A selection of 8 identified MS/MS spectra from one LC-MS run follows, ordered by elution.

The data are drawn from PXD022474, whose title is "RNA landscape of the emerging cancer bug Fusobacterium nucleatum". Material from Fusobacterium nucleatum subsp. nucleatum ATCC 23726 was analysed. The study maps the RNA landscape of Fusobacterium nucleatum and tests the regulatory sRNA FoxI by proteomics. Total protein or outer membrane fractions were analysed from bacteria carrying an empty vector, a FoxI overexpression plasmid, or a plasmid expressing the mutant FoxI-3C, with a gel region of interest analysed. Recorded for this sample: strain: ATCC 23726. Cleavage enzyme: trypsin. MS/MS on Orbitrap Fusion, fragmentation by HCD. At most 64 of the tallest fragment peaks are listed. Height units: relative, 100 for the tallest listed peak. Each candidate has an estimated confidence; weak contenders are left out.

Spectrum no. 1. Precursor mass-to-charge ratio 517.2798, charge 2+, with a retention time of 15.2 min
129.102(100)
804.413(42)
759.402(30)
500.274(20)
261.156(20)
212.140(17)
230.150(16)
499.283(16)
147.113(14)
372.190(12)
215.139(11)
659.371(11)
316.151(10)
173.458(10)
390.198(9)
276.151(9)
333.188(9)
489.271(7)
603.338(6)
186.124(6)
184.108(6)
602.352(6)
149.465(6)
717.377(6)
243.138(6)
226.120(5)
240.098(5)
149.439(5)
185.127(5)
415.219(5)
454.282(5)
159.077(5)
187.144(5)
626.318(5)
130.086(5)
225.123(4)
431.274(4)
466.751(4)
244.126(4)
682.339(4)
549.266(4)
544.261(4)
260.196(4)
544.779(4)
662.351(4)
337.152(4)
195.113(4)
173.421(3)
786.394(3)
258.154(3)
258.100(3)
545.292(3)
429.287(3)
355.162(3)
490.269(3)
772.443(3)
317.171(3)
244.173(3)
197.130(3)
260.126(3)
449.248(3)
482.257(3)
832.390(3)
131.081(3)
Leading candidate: TKSDIVENK
Reliability: almost certain
Competing matches: none found
PTMs: none; Calculated monoisotopic mass: 1032.5451 Da; Precursor mass error: -0.1 ppm; Residues the ladder does not order: none
Matched peaks:
129.102(100) "y1-18"
804.413(42) "y7"
759.402(30) "n/a"
500.274(20) "n/a"
261.156(20) "y2"
212.140(17) "b2-18"
230.150(16) "b2"
499.283(16) "n/a"
147.113(14) "y1"
372.190(12) "y3-18"
215.139(11) "n/a"
659.371(11) "n/a"
316.151(10) "int(SDI)"
173.458(10) "n/a"
390.198(9) "y3"
276.151(9) "n/a"
333.188(9) "n/a"
489.271(7) "y4"
603.338(6) "n/a"
186.124(6) "n/a"
184.108(6) "n/a"
602.352(6) "y5"
149.465(6) "n/a"
717.377(6) "y6"
243.138(6) "n/a"
226.120(5) "n/a"
240.098(5) "n/a"
149.439(5) "n/a"
185.127(5) "n/a"
415.219(5) "int(SDIV)"
454.282(5) "n/a"
159.077(5) "n/a"
187.144(5) "n/a"
626.318(5) "n/a"
130.086(5) "y1-17"
225.123(4) "n/a"
431.274(4) "n/a"
466.751(4) "y8^2+"
244.126(4) "y2-17"
682.339(4) "n/a"
549.266(4) "n/a"
544.261(4) "n/a"
260.196(4) "n/a"
544.779(4) "n/a"
662.351(4) "n/a"
337.152(4) "n/a"
195.113(4) "n/a"
173.421(3) "n/a"
786.394(3) "y7-18"
258.154(3) "n/a"
258.100(3) "n/a"
545.292(3) "b5"
429.287(3) "n/a"
355.162(3) "n/a"
490.269(3) "n/a"
772.443(3) "n/a"
317.171(3) "n/a"
244.173(3) "n/a"
197.130(3) "n/a"
260.126(3) "n/a"
449.248(3) "n/a"
482.257(3) "n/a"
832.390(3) "n/a"
131.081(3) "n/a"

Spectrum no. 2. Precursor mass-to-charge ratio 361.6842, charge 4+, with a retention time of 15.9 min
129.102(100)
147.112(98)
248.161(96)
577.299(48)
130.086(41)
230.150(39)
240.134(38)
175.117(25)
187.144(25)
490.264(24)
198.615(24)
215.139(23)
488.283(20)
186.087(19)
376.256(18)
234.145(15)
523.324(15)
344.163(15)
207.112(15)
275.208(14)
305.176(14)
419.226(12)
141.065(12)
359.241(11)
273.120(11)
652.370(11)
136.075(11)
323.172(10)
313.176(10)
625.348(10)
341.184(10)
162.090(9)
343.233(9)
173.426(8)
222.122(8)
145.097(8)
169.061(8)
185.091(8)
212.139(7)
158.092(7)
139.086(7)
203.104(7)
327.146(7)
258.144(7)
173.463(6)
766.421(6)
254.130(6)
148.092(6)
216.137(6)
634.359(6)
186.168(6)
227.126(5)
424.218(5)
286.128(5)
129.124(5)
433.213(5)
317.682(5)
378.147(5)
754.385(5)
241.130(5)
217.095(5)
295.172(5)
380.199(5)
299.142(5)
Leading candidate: EKM[+15.9949]TTANEFTKK
Reliability: almost certain
Competing matches: none found
PTMs: oxidation on M3; Calculated monoisotopic mass: 1442.7075 Da; Precursor mass error: +0.1 ppm; Residues the ladder does not order: E1-K2, M3-T5
Matched peaks:
129.102(100) "y1-18"
147.112(98) "y1"
248.161(96) "n/a"
577.299(48) "n/a"
130.086(41) "y1-17"
230.150(39) "a2"
240.134(38) "b2-18"
175.117(25) "n/a"
187.144(25) "n/a"
490.264(24) "n/a"
198.615(24) "n/a"
215.139(23) "n/a"
488.283(20) "n/a"
186.087(19) "n/a"
376.256(18) "y3"
234.145(15) "n/a"
523.324(15) "y4"
344.163(15) "n/a"
207.112(15) "n/a"
275.208(14) "y2"
305.176(14) "n/a"
419.226(12) "y7^2+"
141.065(12) "n/a"
359.241(11) "n/a"
273.120(11) "n/a"
652.370(11) "y5"
136.075(11) "n/a"
323.172(10) "n/a"
313.176(10) "n/a"
625.348(10) "n/a"
341.184(10) "b3-64"
162.090(9) "n/a"
343.233(9) "n/a"
173.426(8) "n/a"
222.122(8) "n/a"
145.097(8) "n/a"
169.061(8) "n/a"
185.091(8) "n/a"
212.139(7) "n/a"
158.092(7) "n/a"
139.086(7) "n/a"
203.104(7) "n/a"
327.146(7) "n/a"
258.144(7) "b2"
173.463(6) "n/a"
766.421(6) "y6"
254.130(6) "n/a"
148.092(6) "n/a"
216.137(6) "n/a"
634.359(6) "y5-18"
186.168(6) "n/a"
227.126(5) "n/a"
424.218(5) "n/a"
286.128(5) "n/a"
129.124(5) "n/a"
433.213(5) "b11^3+"
317.682(5) "y5-18^2+"
378.147(5) "n/a"
754.385(5) "n/a"
241.130(5) "n/a"
217.095(5) "n/a"
295.172(5) "n/a"
380.199(5) "n/a"
299.142(5) "n/a"

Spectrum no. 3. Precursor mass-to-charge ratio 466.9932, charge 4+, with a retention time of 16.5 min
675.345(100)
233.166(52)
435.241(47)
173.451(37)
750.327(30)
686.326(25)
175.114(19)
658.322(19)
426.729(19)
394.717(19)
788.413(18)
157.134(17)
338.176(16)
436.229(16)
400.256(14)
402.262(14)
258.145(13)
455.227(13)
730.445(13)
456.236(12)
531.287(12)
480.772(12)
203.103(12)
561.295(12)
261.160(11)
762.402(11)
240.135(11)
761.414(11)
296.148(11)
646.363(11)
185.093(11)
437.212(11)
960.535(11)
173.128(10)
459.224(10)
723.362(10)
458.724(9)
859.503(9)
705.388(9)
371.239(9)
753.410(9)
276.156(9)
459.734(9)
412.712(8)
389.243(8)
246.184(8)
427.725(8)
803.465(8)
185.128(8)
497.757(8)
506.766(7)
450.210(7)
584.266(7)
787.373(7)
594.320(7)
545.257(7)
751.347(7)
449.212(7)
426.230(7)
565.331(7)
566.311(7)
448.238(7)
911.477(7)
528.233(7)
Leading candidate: ESKQETTTTEEQKVVK
Reliability: highly likely
Competing matches: none found
PTMs: none; Calculated monoisotopic mass: 1863.9426 Da; Precursor mass error: +0.6 ppm; Residues the ladder does not order: E1-T8, T9-E10, E11-K13, V15-K16
Matched peaks:
675.345(100) "n/a"
233.166(52) "n/a"
435.241(47) "n/a"
173.451(37) "n/a"
750.327(30) "n/a"
686.326(25) "n/a"
175.114(19) "n/a"
658.322(19) "n/a"
426.729(19) "n/a"
394.717(19) "n/a"
788.413(18) "n/a"
157.134(17) "n/a"
338.176(16) "n/a"
436.229(16) "n/a"
400.256(14) "n/a"
402.262(14) "n/a"
258.145(13) "n/a"
455.227(13) "b4-18"
730.445(13) "y6"
456.236(12) "n/a"
531.287(12) "n/a"
480.772(12) "y8^2+"
203.103(12) "n/a"
561.295(12) "n/a"
261.160(11) "n/a"
762.402(11) "n/a"
240.135(11) "n/a"
761.414(11) "n/a"
296.148(11) "n/a"
646.363(11) "n/a"
185.093(11) "n/a"
437.212(11) "n/a"
960.535(11) "y8"
173.128(10) "y3^2+"
459.224(10) "n/a"
723.362(10) "n/a"
458.724(9) "n/a"
859.503(9) "n/a"
705.388(9) "n/a"
371.239(9) "n/a"
753.410(9) "n/a"
276.156(9) "n/a"
459.734(9) "n/a"
412.712(8) "n/a"
389.243(8) "n/a"
246.184(8) "y2"
427.725(8) "n/a"
803.465(8) "n/a"
185.128(8) "n/a"
497.757(8) "n/a"
506.766(7) "n/a"
450.210(7) "n/a"
584.266(7) "b5-18"
787.373(7) "n/a"
594.320(7) "n/a"
545.257(7) "n/a"
751.347(7) "n/a"
449.212(7) "n/a"
426.230(7) "n/a"
565.331(7) "n/a"
566.311(7) "n/a"
448.238(7) "n/a"
911.477(7) "n/a"
528.233(7) "n/a"

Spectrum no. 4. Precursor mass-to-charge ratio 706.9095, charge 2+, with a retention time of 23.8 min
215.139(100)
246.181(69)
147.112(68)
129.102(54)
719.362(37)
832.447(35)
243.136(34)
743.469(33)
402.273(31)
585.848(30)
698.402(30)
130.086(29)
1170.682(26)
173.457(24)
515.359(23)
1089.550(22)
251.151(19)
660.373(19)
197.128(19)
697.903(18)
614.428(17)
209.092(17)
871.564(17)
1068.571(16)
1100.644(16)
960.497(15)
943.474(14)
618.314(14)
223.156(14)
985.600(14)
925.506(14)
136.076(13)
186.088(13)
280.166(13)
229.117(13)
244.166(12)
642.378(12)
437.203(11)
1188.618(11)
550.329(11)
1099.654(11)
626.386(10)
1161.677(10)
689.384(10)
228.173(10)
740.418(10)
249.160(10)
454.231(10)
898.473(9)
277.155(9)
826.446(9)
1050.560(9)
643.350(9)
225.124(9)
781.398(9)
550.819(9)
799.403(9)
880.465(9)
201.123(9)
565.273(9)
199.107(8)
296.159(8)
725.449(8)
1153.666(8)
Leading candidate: EIANNKEVLGVVK
Reliability: almost certain
Competing matches: none found
PTMs: none; Calculated monoisotopic mass: 1411.8035 Da; Precursor mass error: +0.7 ppm; Residues the ladder does not order: none
Matched peaks:
215.139(100) "a2"
246.181(69) "y2"
147.112(68) "y1"
129.102(54) "y1-18"
719.362(37) "n/a"
832.447(35) "n/a"
243.136(34) "b2"
743.469(33) "y7"
402.273(31) "y4"
585.848(30) "y11^2+"
698.402(30) "parent-17^2+"
130.086(29) "y1-17"
1170.682(26) "y11"
173.457(24) "n/a"
515.359(23) "y5"
1089.550(22) "n/a"
251.151(19) "n/a"
660.373(19) "n/a"
197.128(19) "n/a"
697.903(18) "parent-18^2+"
614.428(17) "y6"
209.092(17) "n/a"
871.564(17) "y8"
1068.571(16) "b10"
1100.644(16) "n/a"
960.497(15) "n/a"
943.474(14) "n/a"
618.314(14) "n/a"
223.156(14) "n/a"
985.600(14) "y9"
925.506(14) "n/a"
136.076(13) "n/a"
186.088(13) "int(AN)"
280.166(13) "n/a"
229.117(13) "int(EV)"
244.166(12) "n/a"
642.378(12) "y12^2+"
437.203(11) "n/a"
1188.618(11) "n/a"
550.329(11) "y10^2+"
1099.654(11) "y10"
626.386(10) "n/a"
1161.677(10) "n/a"
689.384(10) "n/a"
228.173(10) "y2-18"
740.418(10) "n/a"
249.160(10) "n/a"
454.231(10) "n/a"
898.473(9) "b8"
277.155(9) "n/a"
826.446(9) "n/a"
1050.560(9) "b10-18"
643.350(9) "n/a"
225.124(9) "b2-18"
781.398(9) "b7-18"
550.819(9) "n/a"
799.403(9) "b7"
880.465(9) "b8-18"
201.123(9) "int(EV-28)"
565.273(9) "n/a"
199.107(8) "n/a"
296.159(8) "b3-18"
725.449(8) "y7-18"
1153.666(8) "y11-17"

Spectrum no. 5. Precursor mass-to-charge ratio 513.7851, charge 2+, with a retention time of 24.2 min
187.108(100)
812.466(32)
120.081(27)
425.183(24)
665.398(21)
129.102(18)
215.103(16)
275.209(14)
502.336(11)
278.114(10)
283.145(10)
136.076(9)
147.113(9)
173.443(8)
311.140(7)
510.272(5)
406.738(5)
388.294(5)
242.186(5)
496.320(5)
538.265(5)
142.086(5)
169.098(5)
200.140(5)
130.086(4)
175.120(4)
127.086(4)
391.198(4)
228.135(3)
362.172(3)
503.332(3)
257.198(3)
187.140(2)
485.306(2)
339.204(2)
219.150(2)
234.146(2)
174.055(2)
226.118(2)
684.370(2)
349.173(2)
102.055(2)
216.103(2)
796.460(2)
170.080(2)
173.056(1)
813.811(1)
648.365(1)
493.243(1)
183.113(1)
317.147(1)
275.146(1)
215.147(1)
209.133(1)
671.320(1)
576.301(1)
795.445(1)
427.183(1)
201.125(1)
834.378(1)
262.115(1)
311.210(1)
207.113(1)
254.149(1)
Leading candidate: DVFYNIKK
Reliability: almost certain
Competing matches: none found
PTMs: none; Calculated monoisotopic mass: 1025.5546 Da; Precursor mass error: +1.0 ppm; Residues the ladder does not order: D1-V2
Matched peaks:
187.108(100) "a2"
812.466(32) "y6"
120.081(27) "imm F"
425.183(24) "int(FYN)"
665.398(21) "y5"
129.102(18) "y1-18"
215.103(16) "b2"
275.209(14) "y2"
502.336(11) "y4"
278.114(10) "int(YN)"
283.145(10) "int(FY-28)"
136.076(9) "imm Y"
147.113(9) "y1"
173.443(8) "n/a"
311.140(7) "int(FY)"
510.272(5) "n/a"
406.738(5) "y6^2+"
388.294(5) "y3"
242.186(5) "int(IK)"
496.320(5) "n/a"
538.265(5) "int(FYNI)"
142.086(5) "n/a"
169.098(5) "n/a"
200.140(5) "int(NI-28)"
130.086(4) "y1-17"
175.120(4) "n/a"
127.086(4) "n/a"
391.198(4) "int(YNI)"
228.135(3) "int(NI)"
362.172(3) "b3"
503.332(3) "n/a"
257.198(3) "y2-18"
187.140(2) "n/a"
485.306(2) "y4-17"
339.204(2) "n/a"
219.150(2) "n/a"
234.146(2) "n/a"
174.055(2) "n/a"
226.118(2) "n/a"
684.370(2) "n/a"
349.173(2) "n/a"
102.055(2) "n/a"
216.103(2) "n/a"
796.460(2) "n/a"
170.080(2) "n/a"
173.056(1) "n/a"
813.811(1) "n/a"
648.365(1) "n/a"
493.243(1) "n/a"
183.113(1) "n/a"
317.147(1) "n/a"
275.146(1) "n/a"
215.147(1) "n/a"
209.133(1) "n/a"
671.320(1) "n/a"
576.301(1) "n/a"
795.445(1) "y6-17"
427.183(1) "n/a"
201.125(1) "n/a"
834.378(1) "n/a"
262.115(1) "n/a"
311.210(1) "n/a"
207.113(1) "n/a"
254.149(1) "n/a"

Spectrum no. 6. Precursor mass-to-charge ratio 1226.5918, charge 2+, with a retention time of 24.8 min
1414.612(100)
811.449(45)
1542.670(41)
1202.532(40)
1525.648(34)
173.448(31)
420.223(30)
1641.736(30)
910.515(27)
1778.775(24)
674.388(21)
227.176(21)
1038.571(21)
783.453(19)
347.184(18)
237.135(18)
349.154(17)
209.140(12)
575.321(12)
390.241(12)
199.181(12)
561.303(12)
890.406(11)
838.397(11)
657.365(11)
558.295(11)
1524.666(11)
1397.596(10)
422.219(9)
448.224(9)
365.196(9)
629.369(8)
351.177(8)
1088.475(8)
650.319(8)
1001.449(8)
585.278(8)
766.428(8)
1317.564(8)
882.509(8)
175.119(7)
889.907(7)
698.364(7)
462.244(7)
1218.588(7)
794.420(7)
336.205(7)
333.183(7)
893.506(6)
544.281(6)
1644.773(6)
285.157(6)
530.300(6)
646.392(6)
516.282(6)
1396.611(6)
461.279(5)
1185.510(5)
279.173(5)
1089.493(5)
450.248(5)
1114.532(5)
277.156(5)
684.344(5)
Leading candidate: ILYANVHVQPDNSYSTTESGTR
Reliability: almost certain
Competing matches: none found
PTMs: none; Calculated monoisotopic mass: 2451.1666 Da; Precursor mass error: +1.0 ppm; Residues the ladder does not order: S15-T16, T17-E18, G20-T21
Matched peaks:
1414.612(100) "y13"
811.449(45) "b7"
1542.670(41) "y14"
1202.532(40) "y11"
1525.648(34) "y14-17"
173.448(31) "n/a"
420.223(30) "y4"
1641.736(30) "y15"
910.515(27) "b8"
1778.775(24) "y16"
674.388(21) "b6"
227.176(21) "b2"
1038.571(21) "b9"
783.453(19) "a7"
347.184(18) "n/a"
237.135(18) "int(VH)"
349.154(17) "int(YAN)"
209.140(12) "int(VH-28)"
575.321(12) "b5"
390.241(12) "b3"
199.181(12) "a2"
561.303(12) "n/a"
890.406(11) "y16^2+ isotope"
838.397(11) "y8"
657.365(11) "b6-17"
558.295(11) "b5-17"
1524.666(11) "y14-18"
1397.596(10) "y13-17"
422.219(9) "int(ANVH)"
448.224(9) "int(YANV)"
365.196(9) "int(HVQ)"
629.369(8) "n/a"
351.177(8) "int(NVH)"
1088.475(8) "y10"
650.319(8) "y6"
1001.449(8) "y9"
585.278(8) "n/a"
766.428(8) "n/a"
1317.564(8) "y12"
882.509(8) "n/a"
175.119(7) "y1"
889.907(7) "y16^2+"
698.364(7) "n/a"
462.244(7) "int(HVQP)"
1218.588(7) "n/a"
794.420(7) "b7-17"
336.205(7) "int(VHV)"
333.183(7) "y3"
893.506(6) "n/a"
544.281(6) "n/a"
1644.773(6) "n/a"
285.157(6) "int(ANV)"
530.300(6) "n/a"
646.392(6) "a6"
516.282(6) "n/a"
1396.611(6) "y13-18"
461.279(5) "b4"
1185.510(5) "y11-17"
279.173(5) "n/a"
1089.493(5) "n/a"
450.248(5) "int(NVHV)"
1114.532(5) "n/a"
277.156(5) "int(LY)"
684.344(5) "n/a"

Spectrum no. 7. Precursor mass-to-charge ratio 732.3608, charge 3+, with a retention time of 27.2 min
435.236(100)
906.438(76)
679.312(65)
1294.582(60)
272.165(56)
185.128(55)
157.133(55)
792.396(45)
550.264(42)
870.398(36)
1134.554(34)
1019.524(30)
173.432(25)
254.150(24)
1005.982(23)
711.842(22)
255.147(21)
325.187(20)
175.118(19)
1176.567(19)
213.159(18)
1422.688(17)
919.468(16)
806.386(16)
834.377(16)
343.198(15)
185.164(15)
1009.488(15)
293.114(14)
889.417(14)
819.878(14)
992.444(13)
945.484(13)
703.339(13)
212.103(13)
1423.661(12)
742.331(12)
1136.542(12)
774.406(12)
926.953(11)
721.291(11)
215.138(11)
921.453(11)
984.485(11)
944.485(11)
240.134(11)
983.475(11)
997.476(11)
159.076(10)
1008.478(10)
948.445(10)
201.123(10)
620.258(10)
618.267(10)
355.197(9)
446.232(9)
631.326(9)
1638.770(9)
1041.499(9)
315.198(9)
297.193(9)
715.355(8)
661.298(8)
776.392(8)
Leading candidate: LASALTSEKC[+57.0215]DINLEDYPR
Reliability: almost certain
Competing matches: none found
PTMs: carbamidomethylation on C10; Calculated monoisotopic mass: 2194.0576 Da; Precursor mass error: +1.4 ppm; Residues the ladder does not order: S7-E8, Y17-P18
Matched peaks:
435.236(100) "y3"
906.438(76) "y7"
679.312(65) "y5"
1294.582(60) "y10"
272.165(56) "b3"
185.128(55) "b2"
157.133(55) "a2"
792.396(45) "y6"
550.264(42) "y4"
870.398(36) "y14^2+"
1134.554(34) "y9"
1019.524(30) "y8"
173.432(25) "n/a"
254.150(24) "b3-18"
1005.982(23) "y17^2+"
711.842(22) "y11^2+"
255.147(21) "y2-17"
325.187(20) "b4-18"
175.118(19) "y1"
1176.567(19) "b11"
213.159(18) "n/a"
1422.688(17) "y11"
919.468(16) "n/a"
806.386(16) "n/a"
834.377(16) "n/a"
343.198(15) "b4"
185.164(15) "n/a"
1009.488(15) "n/a"
293.114(14) "n/a"
889.417(14) "y7-17"
819.878(14) "y13^2+"
992.444(13) "n/a"
945.484(13) "n/a"
703.339(13) "y11-17^2+"
212.103(13) "n/a"
1423.661(12) "n/a"
742.331(12) "n/a"
1136.542(12) "n/a"
774.406(12) "n/a"
926.953(11) "y15^2+"
721.291(11) "n/a"
215.138(11) "n/a"
921.453(11) "n/a"
984.485(11) "n/a"
944.485(11) "n/a"
240.134(11) "n/a"
983.475(11) "n/a"
997.476(11) "y17-17^2+"
159.076(10) "int(AS)"
1008.478(10) "n/a"
948.445(10) "n/a"
201.123(10) "n/a"
620.258(10) "n/a"
618.267(10) "n/a"
355.197(9) "n/a"
446.232(9) "n/a"
631.326(9) "n/a"
1638.770(9) "y13"
1041.499(9) "y18^2+"
315.198(9) "n/a"
297.193(9) "n/a"
715.355(8) "n/a"
661.298(8) "y5-18"
776.392(8) "n/a"

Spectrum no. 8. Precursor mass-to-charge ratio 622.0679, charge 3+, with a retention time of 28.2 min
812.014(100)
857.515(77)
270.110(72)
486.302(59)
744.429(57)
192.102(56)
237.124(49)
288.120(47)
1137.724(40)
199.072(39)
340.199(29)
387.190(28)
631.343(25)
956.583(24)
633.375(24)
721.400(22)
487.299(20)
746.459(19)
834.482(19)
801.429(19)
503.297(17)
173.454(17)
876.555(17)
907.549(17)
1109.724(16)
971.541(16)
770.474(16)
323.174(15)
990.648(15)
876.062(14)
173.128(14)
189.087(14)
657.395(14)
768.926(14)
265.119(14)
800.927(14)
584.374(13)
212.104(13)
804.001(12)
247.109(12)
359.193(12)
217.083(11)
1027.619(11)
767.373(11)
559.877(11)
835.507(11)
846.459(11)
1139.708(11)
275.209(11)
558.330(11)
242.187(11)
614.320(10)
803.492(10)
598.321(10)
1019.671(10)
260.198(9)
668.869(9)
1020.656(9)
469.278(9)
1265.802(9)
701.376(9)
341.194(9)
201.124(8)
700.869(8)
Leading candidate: IKGVLRPAIAVLFPNKK
Reliability: highly likely
Competing matches: none found
PTMs: none; Calculated monoisotopic mass: 1863.1822 Da; Precursor mass error: -0.2 ppm; Residues the ladder does not order: G3-A10, P14-N15
Matched peaks:
812.014(100) "y15^2+"
857.515(77) "n/a"
270.110(72) "n/a"
486.302(59) "y4"
744.429(57) "n/a"
192.102(56) "n/a"
237.124(49) "n/a"
288.120(47) "n/a"
1137.724(40) "n/a"
199.072(39) "n/a"
340.199(29) "int(PNK)"
387.190(28) "n/a"
631.343(25) "n/a"
956.583(24) "n/a"
633.375(24) "y5"
721.400(22) "n/a"
487.299(20) "n/a"
746.459(19) "y6"
834.482(19) "n/a"
801.429(19) "n/a"
503.297(17) "n/a"
173.454(17) "n/a"
876.555(17) "n/a"
907.549(17) "n/a"
1109.724(16) "n/a"
971.541(16) "n/a"
770.474(16) "n/a"
323.174(15) "n/a"
990.648(15) "n/a"
876.062(14) "y16^2+"
173.128(14) "n/a"
189.087(14) "n/a"
657.395(14) "n/a"
768.926(14) "n/a"
265.119(14) "n/a"
800.927(14) "n/a"
584.374(13) "y16^3+"
212.104(13) "n/a"
804.001(12) "y15-17^2+ isotope"
247.109(12) "n/a"
359.193(12) "n/a"
217.083(11) "n/a"
1027.619(11) "n/a"
767.373(11) "n/a"
559.877(11) "b11^2+"
835.507(11) "n/a"
846.459(11) "n/a"
1139.708(11) "n/a"
275.209(11) "y2"
558.330(11) "n/a"
242.187(11) "b2"
614.320(10) "n/a"
803.492(10) "y15-17^2+"
598.321(10) "n/a"
1019.671(10) "b10"
260.198(9) "n/a"
668.869(9) "n/a"
1020.656(9) "n/a"
469.278(9) "y4-17"
1265.802(9) "n/a"
701.376(9) "n/a"
341.194(9) "n/a"
201.124(8) "n/a"
700.869(8) "n/a"